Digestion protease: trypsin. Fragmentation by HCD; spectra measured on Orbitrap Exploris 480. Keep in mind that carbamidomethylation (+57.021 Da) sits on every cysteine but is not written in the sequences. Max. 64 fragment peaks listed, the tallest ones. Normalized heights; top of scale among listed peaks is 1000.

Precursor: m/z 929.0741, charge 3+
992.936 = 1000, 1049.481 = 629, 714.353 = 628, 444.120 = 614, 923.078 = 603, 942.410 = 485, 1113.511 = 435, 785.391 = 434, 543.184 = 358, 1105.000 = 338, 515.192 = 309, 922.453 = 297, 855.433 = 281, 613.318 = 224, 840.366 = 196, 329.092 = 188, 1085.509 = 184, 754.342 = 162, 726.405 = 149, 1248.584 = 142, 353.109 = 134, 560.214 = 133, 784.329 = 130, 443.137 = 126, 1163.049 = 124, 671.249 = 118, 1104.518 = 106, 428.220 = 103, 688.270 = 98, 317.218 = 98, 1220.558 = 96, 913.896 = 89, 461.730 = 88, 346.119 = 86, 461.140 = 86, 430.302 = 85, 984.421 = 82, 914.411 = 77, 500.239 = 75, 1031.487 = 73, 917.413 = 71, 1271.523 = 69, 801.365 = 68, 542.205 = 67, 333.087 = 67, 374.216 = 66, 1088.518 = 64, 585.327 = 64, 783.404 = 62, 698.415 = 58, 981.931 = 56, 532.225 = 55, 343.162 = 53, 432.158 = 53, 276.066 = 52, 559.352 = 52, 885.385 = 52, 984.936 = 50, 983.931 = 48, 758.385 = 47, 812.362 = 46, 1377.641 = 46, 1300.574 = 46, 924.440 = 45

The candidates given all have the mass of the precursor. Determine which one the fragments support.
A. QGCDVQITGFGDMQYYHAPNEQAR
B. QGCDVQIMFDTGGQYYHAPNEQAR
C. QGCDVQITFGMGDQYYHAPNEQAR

(A)
The number of matched b and y ions is 22 for A, 18 for B and 20 for C.

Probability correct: 99%
Peak annotations: 276.07 = int CD; 329.09 = b3-NH3; 333.09 = int GCD; 343.16 = int DVQ; 346.12 = b3; 374.22 = y3; 432.16 = int GCDV; 443.14 = b4-H2O; 444.12 = b4-NH3; 461.14 = b4; 461.73 = y8²⁺; 542.21 = b5-H2O; 543.18 = b5-NH3; 560.21 = b5; 671.25 = b6-NH3; 688.27 = b6; 714.35 = y6; 754.34 = y12²⁺; 784.33 = b7-NH3; 785.39 = y7; 801.37 = b7; 840.37 = y14²⁺; 885.39 = b8-NH3; 913.90 = y15²⁺; 922.45 = y8; 923.08 = prec-H2O³⁺; 942.41 = y16²⁺; 983.93 = y17-H2O²⁺; 984.42 = y17-NH3²⁺; 992.94 = y17²⁺; 1049.48 = y18²⁺; 1085.51 = y9; 1104.52 = y19-H2O²⁺; 1105.00 = y19-NH3²⁺; 1113.51 = y19²⁺; 1163.05 = y20²⁺; 1220.56 = y21²⁺; 1248.58 = y10; 1300.57 = y22²⁺